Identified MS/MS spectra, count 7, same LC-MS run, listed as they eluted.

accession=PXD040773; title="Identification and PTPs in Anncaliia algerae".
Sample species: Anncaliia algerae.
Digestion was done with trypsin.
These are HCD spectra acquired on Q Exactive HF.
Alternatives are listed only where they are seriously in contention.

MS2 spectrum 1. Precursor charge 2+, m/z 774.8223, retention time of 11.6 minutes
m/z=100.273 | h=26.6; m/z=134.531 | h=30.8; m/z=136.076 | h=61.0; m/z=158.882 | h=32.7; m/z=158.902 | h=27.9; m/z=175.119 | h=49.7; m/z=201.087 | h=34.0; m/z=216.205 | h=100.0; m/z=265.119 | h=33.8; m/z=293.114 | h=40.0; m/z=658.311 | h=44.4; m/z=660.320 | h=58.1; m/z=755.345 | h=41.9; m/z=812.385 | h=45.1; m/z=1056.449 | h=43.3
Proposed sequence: AEYEEDGPSC[Carbamidomethyl]VHR (prob. 0.90)
Modifications: carbamidomethylation on C10
Bonds covered: 5 of 12
Fragment annotation:
m/z=100.273 | h=26.6 | id=n/a; m/z=134.531 | h=30.8 | id=n/a; m/z=136.076 | h=61.0 | id=Imm-Y; m/z=158.882 | h=32.7 | id=n/a; m/z=158.902 | h=27.9 | id=n/a; m/z=175.119 | h=49.7 | id=y1; m/z=201.087 | h=34.0 | id=b2; m/z=216.205 | h=100.0 | id=n/a; m/z=265.119 | h=33.8 | id=int. EY-CO; m/z=293.114 | h=40.0 | id=int. EY; m/z=658.311 | h=44.4 | id=y5; m/z=660.320 | h=58.1 | id=n/a; m/z=755.345 | h=41.9 | id=n/a; m/z=812.385 | h=45.1 | id=y7; m/z=1056.449 | h=43.3 | id=y9

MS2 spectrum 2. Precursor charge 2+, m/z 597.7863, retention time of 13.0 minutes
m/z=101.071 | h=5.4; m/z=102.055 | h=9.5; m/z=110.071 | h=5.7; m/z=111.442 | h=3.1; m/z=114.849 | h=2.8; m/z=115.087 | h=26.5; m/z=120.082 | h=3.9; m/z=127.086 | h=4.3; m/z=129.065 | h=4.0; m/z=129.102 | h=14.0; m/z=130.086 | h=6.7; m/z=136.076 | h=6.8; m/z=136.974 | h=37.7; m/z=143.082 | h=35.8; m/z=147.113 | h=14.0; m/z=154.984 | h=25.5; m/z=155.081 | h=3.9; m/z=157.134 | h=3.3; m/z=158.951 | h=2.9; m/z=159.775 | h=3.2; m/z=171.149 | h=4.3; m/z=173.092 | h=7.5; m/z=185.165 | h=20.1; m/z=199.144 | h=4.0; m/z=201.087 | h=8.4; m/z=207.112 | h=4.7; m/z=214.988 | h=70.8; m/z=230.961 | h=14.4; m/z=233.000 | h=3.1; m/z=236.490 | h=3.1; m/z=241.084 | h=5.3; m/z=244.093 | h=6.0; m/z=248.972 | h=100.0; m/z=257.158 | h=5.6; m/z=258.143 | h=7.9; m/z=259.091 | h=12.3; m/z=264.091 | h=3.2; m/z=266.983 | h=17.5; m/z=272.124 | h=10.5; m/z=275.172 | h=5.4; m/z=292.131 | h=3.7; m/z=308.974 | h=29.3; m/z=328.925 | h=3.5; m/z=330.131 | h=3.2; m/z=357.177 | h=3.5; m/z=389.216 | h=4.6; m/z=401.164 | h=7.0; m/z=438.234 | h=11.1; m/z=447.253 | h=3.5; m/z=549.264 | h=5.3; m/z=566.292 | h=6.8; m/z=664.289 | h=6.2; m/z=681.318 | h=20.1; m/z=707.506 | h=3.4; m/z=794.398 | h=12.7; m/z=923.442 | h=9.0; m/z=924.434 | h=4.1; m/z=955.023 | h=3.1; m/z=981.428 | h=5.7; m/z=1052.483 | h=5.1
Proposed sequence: AAEEIDQYQK (prob. 0.99)
Modifications: none
Bonds covered: 8 of 9
Fragment annotation:
m/z=101.071 | h=5.4 | id=Imm-Q; m/z=102.055 | h=9.5 | id=Imm-E; m/z=110.071 | h=5.7 | id=n/a; m/z=111.442 | h=3.1 | id=n/a; m/z=114.849 | h=2.8 | id=n/a; m/z=115.087 | h=26.5 | id=a2; m/z=120.082 | h=3.9 | id=n/a; m/z=127.086 | h=4.3 | id=n/a; m/z=129.065 | h=4.0 | id=n/a; m/z=129.102 | h=14.0 | id=y1-H2O; m/z=130.086 | h=6.7 | id=y1-NH3; m/z=136.076 | h=6.8 | id=Imm-Y; m/z=136.974 | h=37.7 | id=n/a; m/z=143.082 | h=35.8 | id=b2; m/z=147.113 | h=14.0 | id=y1; m/z=154.984 | h=25.5 | id=n/a; m/z=155.081 | h=3.9 | id=n/a; m/z=157.134 | h=3.3 | id=n/a; m/z=158.951 | h=2.9 | id=n/a; m/z=159.775 | h=3.2 | id=n/a; m/z=171.149 | h=4.3 | id=n/a; m/z=173.092 | h=7.5 | id=n/a; m/z=185.165 | h=20.1 | id=n/a; m/z=199.144 | h=4.0 | id=n/a; m/z=201.087 | h=8.4 | id=n/a; m/z=207.112 | h=4.7 | id=n/a; m/z=214.988 | h=70.8 | id=n/a; m/z=230.961 | h=14.4 | id=n/a; m/z=233.000 | h=3.1 | id=n/a; m/z=236.490 | h=3.1 | id=n/a; m/z=241.084 | h=5.3 | id=n/a; m/z=244.093 | h=6.0 | id=n/a; m/z=248.972 | h=100.0 | id=n/a; m/z=257.158 | h=5.6 | id=y2-H2O; m/z=258.143 | h=7.9 | id=y2-NH3; m/z=259.091 | h=12.3 | id=n/a; m/z=264.091 | h=3.2 | id=n/a; m/z=266.983 | h=17.5 | id=n/a; m/z=272.124 | h=10.5 | id=b3; m/z=275.172 | h=5.4 | id=y2; m/z=292.131 | h=3.7 | id=n/a; m/z=308.974 | h=29.3 | id=n/a; m/z=328.925 | h=3.5 | id=n/a; m/z=330.131 | h=3.2 | id=int. AEE; m/z=357.177 | h=3.5 | id=int. IDQ; m/z=389.216 | h=4.6 | id=n/a; m/z=401.164 | h=7.0 | id=b4; m/z=438.234 | h=11.1 | id=y3; m/z=447.253 | h=3.5 | id=n/a; m/z=549.264 | h=5.3 | id=y4-NH3; m/z=566.292 | h=6.8 | id=y4; m/z=664.289 | h=6.2 | id=y5-NH3; m/z=681.318 | h=20.1 | id=y5; m/z=707.506 | h=3.4 | id=n/a; m/z=794.398 | h=12.7 | id=y6; m/z=923.442 | h=9.0 | id=y7; m/z=924.434 | h=4.1 | id=n/a; m/z=955.023 | h=3.1 | id=n/a; m/z=981.428 | h=5.7 | id=n/a; m/z=1052.483 | h=5.1 | id=y8

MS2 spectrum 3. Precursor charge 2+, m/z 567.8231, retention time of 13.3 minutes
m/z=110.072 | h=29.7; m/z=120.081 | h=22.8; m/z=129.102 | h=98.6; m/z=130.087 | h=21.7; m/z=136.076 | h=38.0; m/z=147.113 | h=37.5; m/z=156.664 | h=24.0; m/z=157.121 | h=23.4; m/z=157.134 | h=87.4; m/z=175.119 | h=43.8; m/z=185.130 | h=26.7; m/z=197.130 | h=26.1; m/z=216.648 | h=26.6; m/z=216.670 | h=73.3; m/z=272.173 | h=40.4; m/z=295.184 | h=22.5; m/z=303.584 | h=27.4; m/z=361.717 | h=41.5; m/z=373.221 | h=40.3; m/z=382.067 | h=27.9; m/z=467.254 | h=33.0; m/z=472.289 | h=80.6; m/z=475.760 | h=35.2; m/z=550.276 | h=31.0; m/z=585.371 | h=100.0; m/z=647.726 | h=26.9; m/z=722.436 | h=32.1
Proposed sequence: ALNNHLVTPR (prob. 0.99)
Modifications: none
Bonds covered: 7 of 9
Fragment annotation:
m/z=110.072 | h=29.7 | id=Imm-H; m/z=120.081 | h=22.8 | id=n/a; m/z=129.102 | h=98.6 | id=n/a; m/z=130.087 | h=21.7 | id=n/a; m/z=136.076 | h=38.0 | id=n/a; m/z=147.113 | h=37.5 | id=n/a; m/z=156.664 | h=24.0 | id=n/a; m/z=157.121 | h=23.4 | id=n/a; m/z=157.134 | h=87.4 | id=a2; m/z=175.119 | h=43.8 | id=y1; m/z=185.130 | h=26.7 | id=b2; m/z=197.130 | h=26.1 | id=n/a; m/z=216.648 | h=26.6 | id=n/a; m/z=216.670 | h=73.3 | id=n/a; m/z=272.173 | h=40.4 | id=y2; m/z=295.184 | h=22.5 | id=n/a; m/z=303.584 | h=27.4 | id=n/a; m/z=361.717 | h=41.5 | id=y6++; m/z=373.221 | h=40.3 | id=y3; m/z=382.067 | h=27.9 | id=n/a; m/z=467.254 | h=33.0 | id=y8-NH3++; m/z=472.289 | h=80.6 | id=y4; m/z=475.760 | h=35.2 | id=y8++; m/z=550.276 | h=31.0 | id=b5; m/z=585.371 | h=100.0 | id=y5; m/z=647.726 | h=26.9 | id=n/a; m/z=722.436 | h=32.1 | id=y6

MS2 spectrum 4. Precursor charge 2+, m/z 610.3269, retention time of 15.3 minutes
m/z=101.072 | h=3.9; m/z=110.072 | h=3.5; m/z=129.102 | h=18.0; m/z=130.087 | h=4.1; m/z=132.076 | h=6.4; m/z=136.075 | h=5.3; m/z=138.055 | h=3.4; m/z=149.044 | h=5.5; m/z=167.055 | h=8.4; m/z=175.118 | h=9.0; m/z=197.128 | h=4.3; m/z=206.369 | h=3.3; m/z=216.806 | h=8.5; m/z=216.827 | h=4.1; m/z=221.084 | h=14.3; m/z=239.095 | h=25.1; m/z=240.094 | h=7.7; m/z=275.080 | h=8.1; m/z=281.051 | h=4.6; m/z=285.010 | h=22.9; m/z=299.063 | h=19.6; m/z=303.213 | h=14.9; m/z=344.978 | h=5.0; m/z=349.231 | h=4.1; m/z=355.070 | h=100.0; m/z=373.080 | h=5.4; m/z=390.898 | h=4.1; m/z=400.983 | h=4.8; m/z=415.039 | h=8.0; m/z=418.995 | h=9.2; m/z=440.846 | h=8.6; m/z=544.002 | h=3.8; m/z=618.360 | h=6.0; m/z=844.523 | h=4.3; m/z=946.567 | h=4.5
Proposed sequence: NC[Carbamidomethyl]TLLISDKR (prob. 0.90)
Modifications: carbamidomethylation on C2
Bonds covered: 5 of 9
Fragment annotation:
m/z=101.072 | h=3.9 | id=n/a; m/z=110.072 | h=3.5 | id=n/a; m/z=129.102 | h=18.0 | id=n/a; m/z=130.087 | h=4.1 | id=n/a; m/z=132.076 | h=6.4 | id=n/a; m/z=136.075 | h=5.3 | id=n/a; m/z=138.055 | h=3.4 | id=n/a; m/z=149.044 | h=5.5 | id=n/a; m/z=167.055 | h=8.4 | id=n/a; m/z=175.118 | h=9.0 | id=y1; m/z=197.128 | h=4.3 | id=n/a; m/z=206.369 | h=3.3 | id=n/a; m/z=216.806 | h=8.5 | id=n/a; m/z=216.827 | h=4.1 | id=n/a; m/z=221.084 | h=14.3 | id=n/a; m/z=239.095 | h=25.1 | id=n/a; m/z=240.094 | h=7.7 | id=n/a; m/z=275.080 | h=8.1 | id=b2; m/z=281.051 | h=4.6 | id=n/a; m/z=285.010 | h=22.9 | id=n/a; m/z=299.063 | h=19.6 | id=n/a; m/z=303.213 | h=14.9 | id=y2; m/z=344.978 | h=5.0 | id=n/a; m/z=349.231 | h=4.1 | id=n/a; m/z=355.070 | h=100.0 | id=n/a; m/z=373.080 | h=5.4 | id=n/a; m/z=390.898 | h=4.1 | id=n/a; m/z=400.983 | h=4.8 | id=n/a; m/z=415.039 | h=8.0 | id=n/a; m/z=418.995 | h=9.2 | id=n/a; m/z=440.846 | h=8.6 | id=n/a; m/z=544.002 | h=3.8 | id=n/a; m/z=618.360 | h=6.0 | id=y5; m/z=844.523 | h=4.3 | id=y7; m/z=946.567 | h=4.5 | id=n/a

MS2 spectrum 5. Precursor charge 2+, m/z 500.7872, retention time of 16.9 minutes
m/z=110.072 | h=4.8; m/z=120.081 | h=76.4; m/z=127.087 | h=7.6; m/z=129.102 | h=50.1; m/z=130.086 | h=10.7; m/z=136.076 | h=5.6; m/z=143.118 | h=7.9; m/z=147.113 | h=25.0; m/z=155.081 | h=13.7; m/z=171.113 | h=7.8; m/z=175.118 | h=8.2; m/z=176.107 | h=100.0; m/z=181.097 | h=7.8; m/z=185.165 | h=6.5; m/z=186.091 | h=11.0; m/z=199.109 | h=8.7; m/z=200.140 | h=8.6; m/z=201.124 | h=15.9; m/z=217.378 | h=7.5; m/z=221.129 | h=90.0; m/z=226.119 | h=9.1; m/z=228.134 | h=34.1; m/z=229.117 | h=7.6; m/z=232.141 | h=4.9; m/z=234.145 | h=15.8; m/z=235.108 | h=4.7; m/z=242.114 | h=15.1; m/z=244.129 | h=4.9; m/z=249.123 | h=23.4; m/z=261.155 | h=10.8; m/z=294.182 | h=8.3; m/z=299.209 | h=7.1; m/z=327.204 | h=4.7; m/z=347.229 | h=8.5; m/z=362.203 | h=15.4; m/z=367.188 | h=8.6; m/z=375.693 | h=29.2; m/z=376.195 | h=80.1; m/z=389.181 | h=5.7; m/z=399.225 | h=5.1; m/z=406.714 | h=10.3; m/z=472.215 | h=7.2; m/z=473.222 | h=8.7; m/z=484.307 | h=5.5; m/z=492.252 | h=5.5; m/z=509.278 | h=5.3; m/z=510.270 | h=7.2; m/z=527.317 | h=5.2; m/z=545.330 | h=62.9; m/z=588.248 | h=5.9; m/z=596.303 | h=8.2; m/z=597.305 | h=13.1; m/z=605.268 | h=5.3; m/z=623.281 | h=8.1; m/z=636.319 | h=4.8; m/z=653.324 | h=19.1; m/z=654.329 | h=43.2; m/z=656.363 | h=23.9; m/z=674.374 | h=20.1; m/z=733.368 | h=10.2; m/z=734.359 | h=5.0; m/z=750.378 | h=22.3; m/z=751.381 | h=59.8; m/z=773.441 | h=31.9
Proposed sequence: GGIVEPTISK (prob. 0.99)
Modifications: none
Bonds covered: 6 of 9
Fragment annotation:
m/z=110.072 | h=4.8 | id=n/a; m/z=120.081 | h=76.4 | id=n/a; m/z=127.087 | h=7.6 | id=n/a; m/z=129.102 | h=50.1 | id=y1-H2O; m/z=130.086 | h=10.7 | id=y1-NH3; m/z=136.076 | h=5.6 | id=n/a; m/z=143.118 | h=7.9 | id=n/a; m/z=147.113 | h=25.0 | id=y1; m/z=155.081 | h=13.7 | id=n/a; m/z=171.113 | h=7.8 | id=n/a; m/z=175.118 | h=8.2 | id=n/a; m/z=176.107 | h=100.0 | id=n/a; m/z=181.097 | h=7.8 | id=n/a; m/z=185.165 | h=6.5 | id=n/a; m/z=186.091 | h=11.0 | id=n/a; m/z=199.109 | h=8.7 | id=n/a; m/z=200.140 | h=8.6 | id=a3; m/z=201.124 | h=15.9 | id=n/a; m/z=217.378 | h=7.5 | id=n/a; m/z=221.129 | h=90.0 | id=n/a; m/z=226.119 | h=9.1 | id=n/a; m/z=228.134 | h=34.1 | id=b3; m/z=229.117 | h=7.6 | id=n/a; m/z=232.141 | h=4.9 | id=n/a; m/z=234.145 | h=15.8 | id=y2; m/z=235.108 | h=4.7 | id=n/a; m/z=242.114 | h=15.1 | id=n/a; m/z=244.129 | h=4.9 | id=n/a; m/z=249.123 | h=23.4 | id=n/a; m/z=261.155 | h=10.8 | id=n/a; m/z=294.182 | h=8.3 | id=n/a; m/z=299.209 | h=7.1 | id=a4; m/z=327.204 | h=4.7 | id=b4; m/z=347.229 | h=8.5 | id=y3; m/z=362.203 | h=15.4 | id=n/a; m/z=367.188 | h=8.6 | id=n/a; m/z=375.693 | h=29.2 | id=n/a; m/z=376.195 | h=80.1 | id=n/a; m/z=389.181 | h=5.7 | id=n/a; m/z=399.225 | h=5.1 | id=int. GIVE; m/z=406.714 | h=10.3 | id=n/a; m/z=472.215 | h=7.2 | id=n/a; m/z=473.222 | h=8.7 | id=n/a; m/z=484.307 | h=5.5 | id=n/a; m/z=492.252 | h=5.5 | id=n/a; m/z=509.278 | h=5.3 | id=n/a; m/z=510.270 | h=7.2 | id=n/a; m/z=527.317 | h=5.2 | id=y5-H2O; m/z=545.330 | h=62.9 | id=y5; m/z=588.248 | h=5.9 | id=n/a; m/z=596.303 | h=8.2 | id=n/a; m/z=597.305 | h=13.1 | id=n/a; m/z=605.268 | h=5.3 | id=n/a; m/z=623.281 | h=8.1 | id=n/a; m/z=636.319 | h=4.8 | id=n/a; m/z=653.324 | h=19.1 | id=n/a; m/z=654.329 | h=43.2 | id=n/a; m/z=656.363 | h=23.9 | id=y6-H2O; m/z=674.374 | h=20.1 | id=y6; m/z=733.368 | h=10.2 | id=n/a; m/z=734.359 | h=5.0 | id=n/a; m/z=750.378 | h=22.3 | id=n/a; m/z=751.381 | h=59.8 | id=n/a; m/z=773.441 | h=31.9 | id=y7
Likely interfering peptide: FTPGSFTNK (2+, m/z 499.75): b2 at 249.12; y2 at 261.16; y3 at 362.20; y5 at 596.30; y6 at 653.32; y7 at 750.38

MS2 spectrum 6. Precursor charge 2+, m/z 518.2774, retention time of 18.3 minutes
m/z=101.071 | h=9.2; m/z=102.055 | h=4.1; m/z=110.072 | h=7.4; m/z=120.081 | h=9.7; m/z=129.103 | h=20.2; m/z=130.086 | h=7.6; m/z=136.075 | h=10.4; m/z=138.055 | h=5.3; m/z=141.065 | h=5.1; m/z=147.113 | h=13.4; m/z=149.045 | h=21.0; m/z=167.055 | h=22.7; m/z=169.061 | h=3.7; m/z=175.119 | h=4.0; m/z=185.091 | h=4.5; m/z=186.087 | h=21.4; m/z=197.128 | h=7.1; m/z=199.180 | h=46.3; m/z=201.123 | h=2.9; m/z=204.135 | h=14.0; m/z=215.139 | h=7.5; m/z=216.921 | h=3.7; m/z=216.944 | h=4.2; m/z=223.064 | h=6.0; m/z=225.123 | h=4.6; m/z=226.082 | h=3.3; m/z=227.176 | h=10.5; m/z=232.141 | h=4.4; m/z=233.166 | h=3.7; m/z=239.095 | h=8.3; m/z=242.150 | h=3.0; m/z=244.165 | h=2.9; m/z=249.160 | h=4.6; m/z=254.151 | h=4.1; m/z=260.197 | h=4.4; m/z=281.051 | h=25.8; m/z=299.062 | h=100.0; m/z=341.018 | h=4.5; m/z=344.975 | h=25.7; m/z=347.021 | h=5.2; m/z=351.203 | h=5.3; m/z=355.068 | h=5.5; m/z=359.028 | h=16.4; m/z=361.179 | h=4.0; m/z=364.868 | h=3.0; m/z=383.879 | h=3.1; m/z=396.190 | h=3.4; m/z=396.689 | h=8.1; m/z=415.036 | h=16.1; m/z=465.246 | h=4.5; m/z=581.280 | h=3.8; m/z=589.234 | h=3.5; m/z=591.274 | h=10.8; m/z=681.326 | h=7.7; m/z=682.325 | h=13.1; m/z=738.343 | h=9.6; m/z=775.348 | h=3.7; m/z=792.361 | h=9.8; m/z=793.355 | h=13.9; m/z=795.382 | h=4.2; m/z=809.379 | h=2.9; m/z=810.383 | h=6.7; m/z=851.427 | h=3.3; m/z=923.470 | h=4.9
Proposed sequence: LLQTDNFGK (prob. 0.99)
Modifications: none
Bonds covered: 6 of 8
Fragment annotation:
m/z=101.071 | h=9.2 | id=Imm-Q; m/z=102.055 | h=4.1 | id=n/a; m/z=110.072 | h=7.4 | id=n/a; m/z=120.081 | h=9.7 | id=Imm-F; m/z=129.103 | h=20.2 | id=y1-H2O; m/z=130.086 | h=7.6 | id=y1-NH3; m/z=136.075 | h=10.4 | id=n/a; m/z=138.055 | h=5.3 | id=n/a; m/z=141.065 | h=5.1 | id=n/a; m/z=147.113 | h=13.4 | id=y1; m/z=149.045 | h=21.0 | id=n/a; m/z=167.055 | h=22.7 | id=n/a; m/z=169.061 | h=3.7 | id=n/a; m/z=175.119 | h=4.0 | id=n/a; m/z=185.091 | h=4.5 | id=n/a; m/z=186.087 | h=21.4 | id=n/a; m/z=197.128 | h=7.1 | id=n/a; m/z=199.180 | h=46.3 | id=a2; m/z=201.123 | h=2.9 | id=n/a; m/z=204.135 | h=14.0 | id=y2; m/z=215.139 | h=7.5 | id=n/a; m/z=216.921 | h=3.7 | id=n/a; m/z=216.944 | h=4.2 | id=n/a; m/z=223.064 | h=6.0 | id=n/a; m/z=225.123 | h=4.6 | id=n/a; m/z=226.082 | h=3.3 | id=n/a; m/z=227.176 | h=10.5 | id=b2; m/z=232.141 | h=4.4 | id=n/a; m/z=233.166 | h=3.7 | id=n/a; m/z=239.095 | h=8.3 | id=n/a; m/z=242.150 | h=3.0 | id=n/a; m/z=244.165 | h=2.9 | id=n/a; m/z=249.160 | h=4.6 | id=n/a; m/z=254.151 | h=4.1 | id=n/a; m/z=260.197 | h=4.4 | id=n/a; m/z=281.051 | h=25.8 | id=n/a; m/z=299.062 | h=100.0 | id=n/a; m/z=341.018 | h=4.5 | id=n/a; m/z=344.975 | h=25.7 | id=n/a; m/z=347.021 | h=5.2 | id=n/a; m/z=351.203 | h=5.3 | id=y3; m/z=355.068 | h=5.5 | id=n/a; m/z=359.028 | h=16.4 | id=n/a; m/z=361.179 | h=4.0 | id=n/a; m/z=364.868 | h=3.0 | id=n/a; m/z=383.879 | h=3.1 | id=n/a; m/z=396.190 | h=3.4 | id=y7-H2O++; m/z=396.689 | h=8.1 | id=n/a; m/z=415.036 | h=16.1 | id=n/a; m/z=465.246 | h=4.5 | id=y4; m/z=581.280 | h=3.8 | id=n/a; m/z=589.234 | h=3.5 | id=n/a; m/z=591.274 | h=10.8 | id=n/a; m/z=681.326 | h=7.7 | id=y6; m/z=682.325 | h=13.1 | id=n/a; m/z=738.343 | h=9.6 | id=n/a; m/z=775.348 | h=3.7 | id=n/a; m/z=792.361 | h=9.8 | id=y7-NH3; m/z=793.355 | h=13.9 | id=n/a; m/z=795.382 | h=4.2 | id=n/a; m/z=809.379 | h=2.9 | id=y7; m/z=810.383 | h=6.7 | id=n/a; m/z=851.427 | h=3.3 | id=n/a; m/z=923.470 | h=4.9 | id=n/a

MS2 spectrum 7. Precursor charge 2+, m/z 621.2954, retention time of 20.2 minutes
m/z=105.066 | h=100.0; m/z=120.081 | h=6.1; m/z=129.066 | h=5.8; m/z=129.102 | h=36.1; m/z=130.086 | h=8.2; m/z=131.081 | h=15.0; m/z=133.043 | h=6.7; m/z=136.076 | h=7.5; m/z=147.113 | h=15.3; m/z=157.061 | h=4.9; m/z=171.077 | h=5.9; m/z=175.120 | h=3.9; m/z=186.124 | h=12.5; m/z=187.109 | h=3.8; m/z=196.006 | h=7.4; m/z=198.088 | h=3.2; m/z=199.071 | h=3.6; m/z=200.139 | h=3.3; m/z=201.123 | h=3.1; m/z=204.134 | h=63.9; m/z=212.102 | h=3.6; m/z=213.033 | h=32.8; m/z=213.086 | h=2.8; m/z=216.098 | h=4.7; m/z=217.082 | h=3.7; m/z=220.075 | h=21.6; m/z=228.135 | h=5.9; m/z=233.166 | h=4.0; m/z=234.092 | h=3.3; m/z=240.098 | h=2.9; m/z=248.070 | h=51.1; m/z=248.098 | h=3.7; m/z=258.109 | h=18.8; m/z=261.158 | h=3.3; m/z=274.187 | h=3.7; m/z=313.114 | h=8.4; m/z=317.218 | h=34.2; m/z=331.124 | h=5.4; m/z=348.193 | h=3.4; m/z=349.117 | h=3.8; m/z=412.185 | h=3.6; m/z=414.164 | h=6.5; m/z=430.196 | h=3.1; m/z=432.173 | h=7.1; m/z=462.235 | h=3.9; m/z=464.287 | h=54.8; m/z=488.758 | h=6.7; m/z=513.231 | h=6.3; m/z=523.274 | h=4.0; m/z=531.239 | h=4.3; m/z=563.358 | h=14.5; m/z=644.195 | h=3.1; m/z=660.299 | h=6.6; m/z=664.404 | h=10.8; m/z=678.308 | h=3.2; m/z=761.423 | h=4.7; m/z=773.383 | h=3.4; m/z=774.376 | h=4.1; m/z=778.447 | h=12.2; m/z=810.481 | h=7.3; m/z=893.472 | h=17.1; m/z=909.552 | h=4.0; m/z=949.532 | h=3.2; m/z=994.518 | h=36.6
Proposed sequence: SC[Carbamidomethyl]TDNTVFLGK (prob. 0.99)
Modifications: carbamidomethylation on C2
Bonds covered: 9 of 10
Fragment annotation:
m/z=105.066 | h=100.0 | id=n/a; m/z=120.081 | h=6.1 | id=Imm-F; m/z=129.066 | h=5.8 | id=n/a; m/z=129.102 | h=36.1 | id=y1-H2O; m/z=130.086 | h=8.2 | id=y1-NH3; m/z=131.081 | h=15.0 | id=n/a; m/z=133.043 | h=6.7 | id=Imm-C(cam); m/z=136.076 | h=7.5 | id=n/a; m/z=147.113 | h=15.3 | id=y1; m/z=157.061 | h=4.9 | id=n/a; m/z=171.077 | h=5.9 | id=n/a; m/z=175.120 | h=3.9 | id=n/a; m/z=186.124 | h=12.5 | id=y2-H2O; m/z=187.109 | h=3.8 | id=y2-NH3; m/z=196.006 | h=7.4 | id=n/a; m/z=198.088 | h=3.2 | id=int. NT-H2O; m/z=199.071 | h=3.6 | id=int. TD-H2O; m/z=200.139 | h=3.3 | id=n/a; m/z=201.123 | h=3.1 | id=int. TV; m/z=204.134 | h=63.9 | id=y2; m/z=212.102 | h=3.6 | id=n/a; m/z=213.033 | h=32.8 | id=n/a; m/z=213.086 | h=2.8 | id=n/a; m/z=216.098 | h=4.7 | id=int. NT; m/z=217.082 | h=3.7 | id=int. TD; m/z=220.075 | h=21.6 | id=a2; m/z=228.135 | h=5.9 | id=n/a; m/z=233.166 | h=4.0 | id=int. FL-CO; m/z=234.092 | h=3.3 | id=n/a; m/z=240.098 | h=2.9 | id=n/a; m/z=248.070 | h=51.1 | id=b2; m/z=248.098 | h=3.7 | id=n/a; m/z=258.109 | h=18.8 | id=n/a; m/z=261.158 | h=3.3 | id=int. FL; m/z=274.187 | h=3.7 | id=n/a; m/z=313.114 | h=8.4 | id=int. TDN-H2O; m/z=317.218 | h=34.2 | id=y3; m/z=331.124 | h=5.4 | id=int. TDN; m/z=348.193 | h=3.4 | id=int. TVF; m/z=349.117 | h=3.8 | id=b3; m/z=412.185 | h=3.6 | id=n/a; m/z=414.164 | h=6.5 | id=n/a; m/z=430.196 | h=3.1 | id=int. DNTV; m/z=432.173 | h=7.1 | id=int. TDNT; m/z=462.235 | h=3.9 | id=int. NTVF; m/z=464.287 | h=54.8 | id=y4; m/z=488.758 | h=6.7 | id=y9-H2O++; m/z=513.231 | h=6.3 | id=n/a; m/z=523.274 | h=4.0 | id=n/a; m/z=531.239 | h=4.3 | id=n/a; m/z=563.358 | h=14.5 | id=y5; m/z=644.195 | h=3.1 | id=n/a; m/z=660.299 | h=6.6 | id=n/a; m/z=664.404 | h=10.8 | id=y6; m/z=678.308 | h=3.2 | id=n/a; m/z=761.423 | h=4.7 | id=y7-NH3; m/z=773.383 | h=3.4 | id=n/a; m/z=774.376 | h=4.1 | id=n/a; m/z=778.447 | h=12.2 | id=y7; m/z=810.481 | h=7.3 | id=n/a; m/z=893.472 | h=17.1 | id=y8; m/z=909.552 | h=4.0 | id=n/a; m/z=949.532 | h=3.2 | id=n/a; m/z=994.518 | h=36.6 | id=y9